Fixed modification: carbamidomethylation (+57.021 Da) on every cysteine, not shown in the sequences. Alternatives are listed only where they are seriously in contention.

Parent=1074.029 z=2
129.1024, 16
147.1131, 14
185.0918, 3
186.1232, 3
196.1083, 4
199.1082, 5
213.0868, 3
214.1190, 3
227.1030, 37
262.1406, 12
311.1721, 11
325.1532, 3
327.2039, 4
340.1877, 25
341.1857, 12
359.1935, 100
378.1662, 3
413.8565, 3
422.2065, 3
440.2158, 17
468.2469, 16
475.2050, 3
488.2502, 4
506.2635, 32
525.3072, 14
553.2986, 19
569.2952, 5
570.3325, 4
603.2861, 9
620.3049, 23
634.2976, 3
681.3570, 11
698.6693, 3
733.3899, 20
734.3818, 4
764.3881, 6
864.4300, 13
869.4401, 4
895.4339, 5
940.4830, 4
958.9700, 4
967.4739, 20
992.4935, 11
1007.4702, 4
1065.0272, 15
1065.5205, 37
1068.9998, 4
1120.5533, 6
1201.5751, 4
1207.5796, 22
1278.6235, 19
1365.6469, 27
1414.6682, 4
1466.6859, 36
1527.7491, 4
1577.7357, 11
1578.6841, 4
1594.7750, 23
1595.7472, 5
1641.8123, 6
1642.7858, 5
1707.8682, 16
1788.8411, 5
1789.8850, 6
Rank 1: PKTPQ(+0.98)QTSASQQMLNFPDK
Conf.: 65%
Competing matches: PKTPQQ(+0.98)TSASQQMLNFPDK (35%)
Localization is not certain.
From protein: SWI/SNF complex subunit SMARCC2 (SMARCC2, Q8TAQ2)
Fragment assignments, assuming the first: 359.1935 is y3, 1065.5205 is precursor-NH3^2, 227.1030 is PQ(+0.98) internal, 1466.6859 is y13, 506.2635 is y4, 1365.6469 is y12, 1594.7750 is y14, 620.3049 is y5, 1207.5796 is y10, 733.3899 is y6, 1278.6235 is y11, 553.2986 is b5, 129.1024 is y1-H2O, 1065.0272 is precursor-H2O^2, 147.1131 is y1, 525.3072 is a5, 864.4300 is y7, 262.1406 is y2, 341.1857 is y3-H2O, 681.3570 is b6, 992.4935 is y8, 1577.7357 is y14-NH3, 603.2861 is y5-NH3, 764.3881 is b14^2, 1641.8123 is b15, 1120.5533 is y9, 199.1082 is TP internal, 869.4401 is b8, 488.2502 is y4-H2O, 940.4830 is b9, 1414.6682 is b13, 327.2039 is b3, 1527.7491 is b14, 185.0918 is PD-CO internal, 213.0868 is PD internal

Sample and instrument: The sample was obtained from Homo sapiens. Fragmentation was carried out by HCD.